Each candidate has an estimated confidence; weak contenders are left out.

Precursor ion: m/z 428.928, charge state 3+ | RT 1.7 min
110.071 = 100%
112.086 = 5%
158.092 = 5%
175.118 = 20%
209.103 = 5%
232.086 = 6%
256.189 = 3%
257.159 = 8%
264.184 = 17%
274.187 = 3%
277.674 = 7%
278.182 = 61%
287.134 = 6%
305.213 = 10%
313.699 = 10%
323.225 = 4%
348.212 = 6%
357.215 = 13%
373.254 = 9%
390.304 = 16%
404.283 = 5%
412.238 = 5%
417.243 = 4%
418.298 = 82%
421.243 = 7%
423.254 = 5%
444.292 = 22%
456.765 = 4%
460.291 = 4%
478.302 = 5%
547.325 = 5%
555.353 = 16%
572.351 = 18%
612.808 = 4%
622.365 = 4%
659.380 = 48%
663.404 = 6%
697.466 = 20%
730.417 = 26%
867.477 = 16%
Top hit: [+304.2071]-IHASQAVVR
Match probability: 99%
Theoretical neutral mass: 1283.7635 Da | Share of listed intensity explained: 85% | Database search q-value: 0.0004 | Source protein: Cell adhesion molecule 4 (CADM4, Q8NFZ8) | Position in protein: 228-236 | Protein's organism: Homo sapiens | Precursor neutral mass: 1283.762 Da
Labelled peaks:
ion	m/z
imm(H)	110.071
imm(R-NH3)	112.086
y1-NH3	158.092
y1	175.118
internal HA	209.103
y2-NH3	257.159
y2	274.187
b2^2	278.182
internal ASQ	287.134
intact tag	305.213
b3^2	313.699
b4-H2O^2	348.212
b4^2	357.215
y3	373.254
a1	390.304
b5-H2O^2	412.238
b1	418.298
b5^2	421.243
precursor-NH3^3	423.254
y4	444.292
b6^2	456.765
b2	555.353
y5	572.351
y6	659.380
y7	730.417
y8	867.477

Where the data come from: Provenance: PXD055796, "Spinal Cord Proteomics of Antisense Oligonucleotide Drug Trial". The sample derives from Homo sapiens. Recorded for this sample: run type: fraction series; material: spinal cord tissue; extract: high-pH reversed-phase peptide fraction; fraction: 86. The digest was prepared with trypsin. The instrument in this experiment was Orbitrap Astral; ions were fragmented by HCD.